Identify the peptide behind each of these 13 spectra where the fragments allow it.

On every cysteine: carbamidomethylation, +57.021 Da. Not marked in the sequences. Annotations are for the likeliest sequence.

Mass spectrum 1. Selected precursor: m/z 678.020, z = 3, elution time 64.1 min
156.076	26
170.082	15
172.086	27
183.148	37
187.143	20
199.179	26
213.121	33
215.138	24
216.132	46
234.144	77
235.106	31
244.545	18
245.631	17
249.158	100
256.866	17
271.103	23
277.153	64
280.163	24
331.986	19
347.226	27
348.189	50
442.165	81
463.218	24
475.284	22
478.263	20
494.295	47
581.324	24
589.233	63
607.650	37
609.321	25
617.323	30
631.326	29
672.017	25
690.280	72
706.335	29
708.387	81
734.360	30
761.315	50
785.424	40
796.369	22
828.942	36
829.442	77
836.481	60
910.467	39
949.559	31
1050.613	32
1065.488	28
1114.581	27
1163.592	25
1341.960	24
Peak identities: 234.144 -> y2, 347.226 -> y3, 494.295 -> y4, 609.321 -> y5, 708.387 -> y6, 836.481 -> y7, 949.559 -> y8, 475.284 -> y8++, 1050.613 -> y9, 785.424 -> y13++, 828.942 -> y14++, 910.467 -> y15++, 213.121 -> b2, 463.218 -> b4, 706.335 -> b6, 216.132 -> y2-H2O, 581.324 -> y10-H2O++, 1065.488 -> b9-H2O, 348.189 -> a3, 672.017 -> prec-H2O+++, 187.143 -> internal TL-CO, 215.138 -> internal TL, 235.106 -> internal AY
Best candidate: (fo)-IAYSKDFETLKVDFLSK 0.75; something else 0.25
Measured neutral mass: 2031.038 Da

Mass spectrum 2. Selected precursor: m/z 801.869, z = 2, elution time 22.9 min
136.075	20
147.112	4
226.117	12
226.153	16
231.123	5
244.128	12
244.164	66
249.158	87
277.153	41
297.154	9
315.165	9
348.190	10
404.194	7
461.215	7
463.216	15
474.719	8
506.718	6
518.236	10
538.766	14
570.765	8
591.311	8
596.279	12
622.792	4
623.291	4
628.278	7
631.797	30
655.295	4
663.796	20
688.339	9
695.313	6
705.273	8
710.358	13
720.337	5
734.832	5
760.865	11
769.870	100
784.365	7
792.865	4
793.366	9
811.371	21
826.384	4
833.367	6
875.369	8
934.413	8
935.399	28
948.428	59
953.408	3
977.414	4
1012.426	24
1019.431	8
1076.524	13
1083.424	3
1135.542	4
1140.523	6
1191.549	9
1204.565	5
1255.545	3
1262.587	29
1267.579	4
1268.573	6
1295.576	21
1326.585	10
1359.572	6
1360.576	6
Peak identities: 147.112 -> y1, 244.164 -> y2, 404.194 -> y3, 461.215 -> y4, 518.236 -> y5, 875.369 -> y8, 1012.426 -> y9, 506.718 -> y9++, 1140.523 -> y10, 570.765 -> y10++, 1255.545 -> y11, 628.278 -> y11++, 1326.585 -> y12, 663.796 -> y12++, 720.337 -> y13++, 277.153 -> b2, 348.190 -> b3, 463.216 -> b4, 591.311 -> b5, 1359.572 -> b12, 226.153 -> y2-H2O, 811.371 -> y8-CH4SO, 948.428 -> y9-CH4SO, 474.719 -> y9-CH4SO++, 1076.524 -> y10-CH4SO, 538.766 -> y10-CH4SO++, 1191.549 -> y11-CH4SO, 596.279 -> y11-CH4SO++, 1262.587 -> y12-CH4SO, 631.797 -> y12-CH4SO++, 688.339 -> y13-CH4SO++, 710.358 -> b6-H2O, 1135.542 -> b11-CH4SO, 1295.576 -> b12-CH4SO, 249.158 -> a2, 769.870 -> prec-CH4SO++, 792.865 -> prec-H2O++, 244.128 -> internal DK, 315.165 -> internal ADK, 136.075 -> immonium Y, 1360.576 -> b12 isotope
Best candidate: YIADKHN(-nh3)M(ox)LGGCPK 0.75; something else 0.25
Measured neutral mass: 1601.723 Da

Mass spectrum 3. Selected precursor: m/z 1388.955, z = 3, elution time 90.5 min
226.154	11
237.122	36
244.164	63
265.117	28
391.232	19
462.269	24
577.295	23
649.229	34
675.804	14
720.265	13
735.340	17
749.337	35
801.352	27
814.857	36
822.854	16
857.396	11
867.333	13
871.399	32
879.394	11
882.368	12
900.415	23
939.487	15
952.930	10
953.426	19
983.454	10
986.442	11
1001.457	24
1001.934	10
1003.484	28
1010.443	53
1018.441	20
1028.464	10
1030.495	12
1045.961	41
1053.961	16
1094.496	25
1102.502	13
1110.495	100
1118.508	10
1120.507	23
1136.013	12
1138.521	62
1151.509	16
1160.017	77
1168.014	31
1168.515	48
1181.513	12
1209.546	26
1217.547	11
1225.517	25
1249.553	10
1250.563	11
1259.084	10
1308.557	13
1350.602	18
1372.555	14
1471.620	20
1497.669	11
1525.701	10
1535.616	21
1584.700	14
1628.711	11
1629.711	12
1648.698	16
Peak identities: 244.164 -> y2, 391.232 -> y3, 462.269 -> y4, 577.295 -> y5, 1110.495 -> y9, 1225.517 -> y10, 1372.555 -> y11, 1535.616 -> y12, 1648.698 -> y13, 265.117 -> b2, 801.352 -> b7, 900.415 -> b8, 1001.457 -> b9, 1138.521 -> b10, 1350.602 -> b12, 675.804 -> b12++, 1497.669 -> b13, 749.337 -> b13++, 1628.711 -> b14, 814.857 -> b14++, 871.399 -> b15++, 952.930 -> b16++, 1010.443 -> b17++, 1045.961 -> b18++, 1102.502 -> b19++, 1160.017 -> b20++, 1209.546 -> b21++, 1259.084 -> b22++, 226.154 -> y2-H2O, 1308.557 -> y11-CH4SO, 1471.620 -> y12-CH4SO, 1584.700 -> y13-CH4SO, 983.454 -> b9-H2O, 1120.507 -> b10-H2O, 1001.934 -> b17-NH3++, 1151.509 -> b20-NH3++, 1250.563 -> b22-NH3++, 237.122 -> a2, 649.229 -> internal PM(diox)CLD, 720.265 -> internal PM(diox)CLDA, 953.426 -> b16++ isotope, 1629.711 -> b14 isotope
Best candidate: TYLNGDHVTHPDFMLYDALDVVLYM(ox)DPM(diox)CLDAFPK 0.85; something else 0.15
PTMs: oxidation on M25 and dioxidation on M28 | From protein: Glutathione S-transferase class-mu 26 kDa isozyme (P08515) | Measured neutral mass: 4163.843 Da | Order not shown by the fragments: T1-Y2, L3-H7, P11-D12, P27-L30, P34-K35

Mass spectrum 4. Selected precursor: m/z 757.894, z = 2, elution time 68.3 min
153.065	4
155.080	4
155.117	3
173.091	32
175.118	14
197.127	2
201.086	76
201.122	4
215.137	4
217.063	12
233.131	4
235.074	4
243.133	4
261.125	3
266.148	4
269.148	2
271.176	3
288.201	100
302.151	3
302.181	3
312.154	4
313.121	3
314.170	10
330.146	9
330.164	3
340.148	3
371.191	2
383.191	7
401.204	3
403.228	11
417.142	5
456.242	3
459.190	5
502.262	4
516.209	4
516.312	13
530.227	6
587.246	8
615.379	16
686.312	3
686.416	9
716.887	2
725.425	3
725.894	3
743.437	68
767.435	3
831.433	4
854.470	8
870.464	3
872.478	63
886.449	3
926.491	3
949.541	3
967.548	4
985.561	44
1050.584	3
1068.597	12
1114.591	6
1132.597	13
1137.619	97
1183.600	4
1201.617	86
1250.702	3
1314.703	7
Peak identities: 175.118 -> y1, 288.201 -> y2, 403.228 -> y3, 516.312 -> y4, 615.379 -> y5, 686.416 -> y6, 743.437 -> y7, 872.478 -> y8, 985.561 -> y9, 1132.597 -> y10, 1201.617 -> y11, 1314.703 -> y12, 201.086 -> b2, 314.170 -> b3, 383.191 -> b4, 530.227 -> b5, 271.176 -> y2-NH3, 725.425 -> y7-H2O, 854.470 -> y8-H2O, 967.548 -> y9-H2O, 1068.597 -> y10-CH4SO, 1114.591 -> y10-H2O, 1137.619 -> y11-CH4SO, 1183.600 -> y11-H2O, 1250.702 -> y12-CH4SO, 173.091 -> a2, 725.894 -> prec-CH4SO++, 215.137 -> internal EI-CO, 217.063 -> internal S(-h2o)M(ox), 233.131 -> internal M(ox)L-CO, 243.133 -> internal EI, 261.125 -> internal M(ox)L, 312.154 -> internal EIS(-h2o), 330.146 -> internal IS(-h2o)M(ox), 371.191 -> internal LEGA, 459.190 -> internal EIS(-h2o)M(ox)
Best candidate: AEIS(-h2o)M(ox)LEGAVLDIR 0.90
PTMs: dehydration on S4 and oxidation on M5 | From protein: Glutathione S-transferase class-mu 26 kDa isozyme (P08515) | Measured neutral mass: 1513.773 Da | Order not shown by the fragments: A1-E2

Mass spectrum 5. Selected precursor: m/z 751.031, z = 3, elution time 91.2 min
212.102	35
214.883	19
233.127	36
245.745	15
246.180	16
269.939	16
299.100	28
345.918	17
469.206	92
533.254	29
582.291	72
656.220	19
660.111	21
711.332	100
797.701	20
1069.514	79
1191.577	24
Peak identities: 246.180 -> y2, 533.254 -> y5, 299.100 -> b2, 469.206 -> b4, 582.291 -> b5, 711.332 -> b6, 212.102 -> internal PN
Best candidate: FELGLEFPNLPYYIDGDVK and a sodium ion in place of a proton (+21.982 Da), position not fixed by the fragments 0.40; something else 0.60
Measured neutral mass: 2250.071 Da

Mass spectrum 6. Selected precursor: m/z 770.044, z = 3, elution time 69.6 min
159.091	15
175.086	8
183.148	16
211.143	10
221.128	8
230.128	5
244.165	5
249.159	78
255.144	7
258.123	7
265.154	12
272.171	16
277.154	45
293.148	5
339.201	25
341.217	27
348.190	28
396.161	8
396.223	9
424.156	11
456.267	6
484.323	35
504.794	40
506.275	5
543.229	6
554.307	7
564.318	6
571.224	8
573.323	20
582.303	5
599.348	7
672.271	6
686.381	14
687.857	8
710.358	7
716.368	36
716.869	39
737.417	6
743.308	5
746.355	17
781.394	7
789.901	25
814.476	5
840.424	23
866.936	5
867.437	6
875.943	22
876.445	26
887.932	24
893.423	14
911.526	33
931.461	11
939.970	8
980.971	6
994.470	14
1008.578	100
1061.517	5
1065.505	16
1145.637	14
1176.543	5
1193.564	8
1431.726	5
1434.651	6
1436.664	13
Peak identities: 244.165 -> y2, 341.217 -> y3, 746.355 -> y8, 893.423 -> y9, 994.470 -> y10, 1065.505 -> y11, 1193.564 -> y12, 1436.664 -> y14, 887.932 -> y17++, 980.971 -> y18++, 277.154 -> b2, 348.190 -> b3, 1176.543 -> y12-NH3, 249.159 -> a2, 339.201 -> internal PLQ, 396.223 -> internal PLQG, 582.303 -> internal PLQGW, 710.358 -> internal PLQGWQ, 159.091 -> immonium W
Best candidate: YIAWPLQGWQATFGGGD(-h2o)HPPK 0.85; something else 0.15
PTMs: dehydration on D17 | From protein: Glutathione S-transferase class-mu 26 kDa isozyme (P08515) | Measured neutral mass: 2307.110 Da | Order not shown by the fragments: Y1-I2, P5-Q7, G8-W9, G14-H18, P20-K21

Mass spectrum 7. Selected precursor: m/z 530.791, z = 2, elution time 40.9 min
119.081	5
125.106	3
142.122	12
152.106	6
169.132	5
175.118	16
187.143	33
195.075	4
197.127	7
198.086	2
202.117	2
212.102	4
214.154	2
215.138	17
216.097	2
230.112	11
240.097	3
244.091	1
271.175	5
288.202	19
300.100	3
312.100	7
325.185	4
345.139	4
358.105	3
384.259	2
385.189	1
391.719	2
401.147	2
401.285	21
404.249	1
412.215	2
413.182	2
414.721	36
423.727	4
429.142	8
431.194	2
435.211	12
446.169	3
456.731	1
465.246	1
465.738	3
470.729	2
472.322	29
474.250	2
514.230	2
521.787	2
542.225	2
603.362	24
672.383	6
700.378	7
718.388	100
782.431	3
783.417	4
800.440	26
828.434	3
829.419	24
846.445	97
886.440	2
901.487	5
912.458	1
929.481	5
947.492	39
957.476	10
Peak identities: 175.118 -> y1, 288.202 -> y2, 401.285 -> y3, 472.322 -> y4, 603.362 -> y5, 718.388 -> y6, 846.445 -> y7, 423.727 -> y7++, 947.492 -> y8, 474.250 -> y8++, 215.138 -> b2, 271.175 -> y2-NH3, 384.259 -> y3-NH3, 700.378 -> y6-H2O, 828.434 -> y7-H2O, 829.419 -> y7-NH3, 414.721 -> y7-H2O++, 929.481 -> y8-H2O, 465.246 -> y8-H2O++, 465.738 -> y8-NH3++, 197.127 -> b2-H2O, 325.185 -> b3-H2O, 187.143 -> a2, 521.787 -> prec-H2O++, 202.117 -> internal TQ-CO, 212.102 -> internal TQ-H2O, 216.097 -> internal QS(fo)-CO, 230.112 -> internal TQ, 244.091 -> internal QS(fo), 345.139 -> internal TQS(fo), 431.194 -> internal S(fo)MAI, 446.169 -> internal QS(fo)MA
Best candidate: LTQS(fo)MAIIR 0.90
PTMs: formylation on S4 | From protein: Glutathione S-transferase class-mu 26 kDa isozyme (P08515) | Measured neutral mass: 1059.567 Da | Order not shown by the fragments: none

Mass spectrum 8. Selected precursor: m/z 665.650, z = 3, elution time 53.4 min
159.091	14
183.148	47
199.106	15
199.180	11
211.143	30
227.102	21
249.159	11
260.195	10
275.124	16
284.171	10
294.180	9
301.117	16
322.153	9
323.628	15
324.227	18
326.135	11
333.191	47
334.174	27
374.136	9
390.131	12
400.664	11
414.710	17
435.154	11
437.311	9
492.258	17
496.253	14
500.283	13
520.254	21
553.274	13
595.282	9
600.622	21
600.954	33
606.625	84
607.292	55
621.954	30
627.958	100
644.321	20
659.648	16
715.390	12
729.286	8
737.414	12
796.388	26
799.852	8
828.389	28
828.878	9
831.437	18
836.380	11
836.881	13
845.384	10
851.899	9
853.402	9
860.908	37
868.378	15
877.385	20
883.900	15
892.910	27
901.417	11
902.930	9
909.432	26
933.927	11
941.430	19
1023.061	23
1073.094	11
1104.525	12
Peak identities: 284.171 -> y2, 414.710 -> y6++, 1104.525 -> y8, 828.389 -> y12++, 892.910 -> y13++, 941.430 -> y14++, 627.958 -> y14+++, 211.143 -> b2, 796.388 -> y12-CH4SO++, 860.908 -> y13-CH4SO++, 883.900 -> y13-H2O++, 909.432 -> y14-CH4SO++, 183.148 -> a2, 644.321 -> prec-CH4SO+++, 659.648 -> prec-H2O+++
Best candidate: LPEM(diox)LKM(ox)FEDRLCHK 0.40; something else 0.60
Measured neutral mass: 1993.928 Da

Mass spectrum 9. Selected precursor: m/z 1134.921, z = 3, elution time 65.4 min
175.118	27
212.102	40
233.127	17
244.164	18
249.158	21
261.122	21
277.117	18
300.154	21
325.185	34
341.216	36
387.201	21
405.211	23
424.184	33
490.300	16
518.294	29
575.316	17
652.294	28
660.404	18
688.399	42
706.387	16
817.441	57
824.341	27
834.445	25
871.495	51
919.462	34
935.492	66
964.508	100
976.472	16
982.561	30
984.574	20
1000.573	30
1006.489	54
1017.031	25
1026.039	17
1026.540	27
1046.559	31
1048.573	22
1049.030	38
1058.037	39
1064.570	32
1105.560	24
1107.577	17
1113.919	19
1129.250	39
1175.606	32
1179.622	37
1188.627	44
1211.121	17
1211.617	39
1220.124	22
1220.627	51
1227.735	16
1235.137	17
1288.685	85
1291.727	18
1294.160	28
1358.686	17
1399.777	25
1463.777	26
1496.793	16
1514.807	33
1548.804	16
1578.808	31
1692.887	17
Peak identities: 175.118 -> y1, 1064.570 -> y9, 1291.727 -> y11, 1463.777 -> y13, 1578.808 -> y14, 1058.037 -> y18++, 1220.124 -> y21++, 405.211 -> b3, 518.294 -> b4, 575.316 -> b5, 688.399 -> b6, 817.441 -> b7, 964.508 -> b8, 1175.606 -> b10, 1288.685 -> b11, 1548.804 -> b13, 1046.559 -> y9-H2O, 919.462 -> y16-NH3++, 1049.030 -> y18-H2O++, 1211.121 -> y21-H2O++, 1211.617 -> y21-NH3++, 387.201 -> b3-H2O, 490.300 -> a4, 660.404 -> a6, 1129.250 -> prec-NH3+++, 212.102 -> internal PN, 233.127 -> internal PY-CO, 261.122 -> internal PY, 277.117 -> internal FE, 300.154 -> internal ELG, 325.185 -> internal PNL, 424.184 -> internal PYY, 652.294 -> internal PYYID, 1220.627 -> y21++ isotope
Best candidate: KFELGLEFPNLPYYIDGDVKLTQSM(diox)AIIR 0.85; something else 0.15
PTMs: dioxidation on M25 | From protein: Glutathione S-transferase class-mu 26 kDa isozyme (P08515) | Measured neutral mass: 3401.741 Da | Order not shown by the fragments: K1-E3, P9-N10, P12-Y13, Y14-I15, G17-D18, V19-K20, L21-I28

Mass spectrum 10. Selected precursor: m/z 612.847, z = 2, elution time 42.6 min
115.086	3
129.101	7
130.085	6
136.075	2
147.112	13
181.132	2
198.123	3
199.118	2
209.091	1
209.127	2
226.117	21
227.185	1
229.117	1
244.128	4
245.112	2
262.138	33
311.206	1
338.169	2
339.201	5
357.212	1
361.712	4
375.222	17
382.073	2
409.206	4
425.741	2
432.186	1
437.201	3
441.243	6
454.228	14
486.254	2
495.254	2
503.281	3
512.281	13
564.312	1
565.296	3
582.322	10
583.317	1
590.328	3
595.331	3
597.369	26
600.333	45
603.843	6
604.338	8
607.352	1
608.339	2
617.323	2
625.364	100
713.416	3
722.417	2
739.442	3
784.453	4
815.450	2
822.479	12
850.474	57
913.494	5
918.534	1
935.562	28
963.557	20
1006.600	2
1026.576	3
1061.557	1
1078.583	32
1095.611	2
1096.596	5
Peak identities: 147.112 -> y1, 262.138 -> y2, 375.222 -> y3, 503.281 -> y4, 600.333 -> y5, 713.416 -> y6, 357.212 -> y6++, 784.453 -> y7, 913.494 -> y8, 1026.576 -> y9, 199.118 -> b1, 441.243 -> b3, 512.281 -> b4, 625.364 -> b5, 722.417 -> b6, 361.712 -> b6++, 850.474 -> b7, 425.741 -> b7++, 963.557 -> b8, 1078.583 -> b9, 129.101 -> y1-H2O, 130.085 -> y1-NH3, 244.128 -> y2-H2O, 245.112 -> y2-NH3, 486.254 -> y4-NH3, 582.322 -> y5-H2O, 495.254 -> b4-NH3, 607.352 -> b5-H2O, 608.339 -> b5-NH3, 1061.557 -> b9-NH3, 597.369 -> a5, 822.479 -> a7, 935.562 -> a8, 603.843 -> prec-H2O++, 604.338 -> prec-NH3++, 198.123 -> internal PQ-CO, 226.117 -> internal PQ, 229.117 -> internal ID, 339.201 -> internal IPQ, 454.228 -> internal PQID
Best candidate: (ac)-RIEAIPQIDK 0.85; something else 0.15
PTMs: acetylation on the N-terminus | From protein: Glutathione S-transferase class-mu 26 kDa isozyme (P08515) | Measured neutral mass: 1223.679 Da | Order not shown by the fragments: none

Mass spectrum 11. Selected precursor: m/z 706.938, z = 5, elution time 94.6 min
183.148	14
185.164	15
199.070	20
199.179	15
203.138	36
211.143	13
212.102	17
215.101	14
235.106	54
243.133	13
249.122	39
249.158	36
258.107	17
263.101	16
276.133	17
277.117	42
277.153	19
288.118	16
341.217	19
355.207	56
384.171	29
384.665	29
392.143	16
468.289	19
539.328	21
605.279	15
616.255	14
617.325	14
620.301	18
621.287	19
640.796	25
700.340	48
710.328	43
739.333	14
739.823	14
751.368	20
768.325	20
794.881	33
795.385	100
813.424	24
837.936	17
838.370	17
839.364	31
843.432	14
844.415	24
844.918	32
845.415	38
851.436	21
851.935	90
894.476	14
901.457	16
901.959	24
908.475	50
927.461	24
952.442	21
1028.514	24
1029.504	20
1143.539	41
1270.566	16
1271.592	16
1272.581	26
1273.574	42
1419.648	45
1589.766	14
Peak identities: 355.207 -> y3, 468.289 -> y4, 539.328 -> y5, 927.461 -> y8, 1028.514 -> y9, 1143.539 -> y10, 1272.581 -> y11, 1419.648 -> y12, 710.328 -> y12++, 1589.766 -> y14, 795.385 -> y14++, 844.918 -> y15++, 901.457 -> y16++, 751.368 -> y20+++, 276.133 -> b2, 620.301 -> b6, 838.370 -> b8, 288.118 -> internal EAS, 392.143 -> internal FED, 845.415 -> y15++ isotope, 901.959 -> y16++ isotope
Best candidate: FQSSAVM(ox)ALQEASEAYLVGLFEDTN(deam)LCAIHAK 0.30; something else 0.70
Measured neutral mass: 3529.654 Da

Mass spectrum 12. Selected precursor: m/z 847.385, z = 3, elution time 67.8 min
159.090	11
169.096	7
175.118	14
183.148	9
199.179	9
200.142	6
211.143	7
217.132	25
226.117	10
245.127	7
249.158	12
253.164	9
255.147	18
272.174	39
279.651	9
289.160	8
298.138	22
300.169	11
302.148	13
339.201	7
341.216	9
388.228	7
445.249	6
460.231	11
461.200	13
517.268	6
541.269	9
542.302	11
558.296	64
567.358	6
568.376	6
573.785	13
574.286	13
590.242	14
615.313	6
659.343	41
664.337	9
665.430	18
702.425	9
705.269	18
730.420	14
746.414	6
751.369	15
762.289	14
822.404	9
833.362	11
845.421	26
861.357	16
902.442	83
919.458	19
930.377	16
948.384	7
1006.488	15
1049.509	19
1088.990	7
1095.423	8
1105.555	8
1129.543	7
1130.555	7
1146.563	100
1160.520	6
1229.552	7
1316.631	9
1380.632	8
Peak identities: 175.118 -> y1, 289.160 -> y2, 388.228 -> y3, 445.249 -> y4, 558.296 -> y5, 279.651 -> y5++, 659.343 -> y6, 845.421 -> y7, 902.442 -> y8, 1049.509 -> y9, 1146.563 -> y10, 573.785 -> y10++, 1380.632 -> y12, 300.169 -> b2, 1160.520 -> b10, 541.269 -> y5-NH3, 1129.543 -> y10-NH3, 1316.631 -> y12-CH4SO, 272.174 -> a2, 169.096 -> internal PA, 183.148 -> internal LP-CO, 211.143 -> internal LP, 217.132 -> internal PF-CO, 245.127 -> internal PF, 298.138 -> internal PAE, 302.148 -> internal PFG, 461.200 -> internal PAEY, 590.242 -> internal PAEYE, 705.269 -> internal PAEYED, 159.090 -> immonium W, 574.286 -> y10++ isotope, 1130.555 -> y10-NH3 isotope
Best candidate: WLPAEYEDGVSM(ox)PFGWTP(ox)GVNR 0.90
PTMs: oxidation on M12 and oxidation on P18 | From protein: Myeloperoxidase (Mpo, P11247) | Measured neutral mass: 2539.133 Da | Order not shown by the fragments: W1-L2, P3-V10, S11-M12

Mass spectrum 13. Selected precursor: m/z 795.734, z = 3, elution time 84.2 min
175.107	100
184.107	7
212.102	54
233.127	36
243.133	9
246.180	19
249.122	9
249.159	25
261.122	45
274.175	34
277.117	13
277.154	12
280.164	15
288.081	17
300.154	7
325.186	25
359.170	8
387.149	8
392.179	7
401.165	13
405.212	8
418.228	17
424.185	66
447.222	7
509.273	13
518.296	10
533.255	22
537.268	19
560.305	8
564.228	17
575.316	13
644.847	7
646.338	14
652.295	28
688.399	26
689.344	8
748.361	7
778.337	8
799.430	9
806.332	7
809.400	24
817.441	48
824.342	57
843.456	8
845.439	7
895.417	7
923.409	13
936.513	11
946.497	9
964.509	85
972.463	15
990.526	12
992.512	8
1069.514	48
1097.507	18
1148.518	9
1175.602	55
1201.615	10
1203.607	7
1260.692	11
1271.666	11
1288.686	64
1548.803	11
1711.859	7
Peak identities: no assignments
Best candidate: none found
Measured neutral mass: 2384.180 Da

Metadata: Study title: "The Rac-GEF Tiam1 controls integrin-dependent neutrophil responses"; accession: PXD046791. The sample was taken from Mus musculus. Recorded for this sample: material: neutrophils; treatment: fMLP; bait GST-Rac1-G15A; extract: GST-Rac1-G15A pull-down, high-pH reversed-phase fractions. Digestion: trypsin. Mass spectrometer: Orbitrap Fusion Lumos. Fragmentation method: HCD.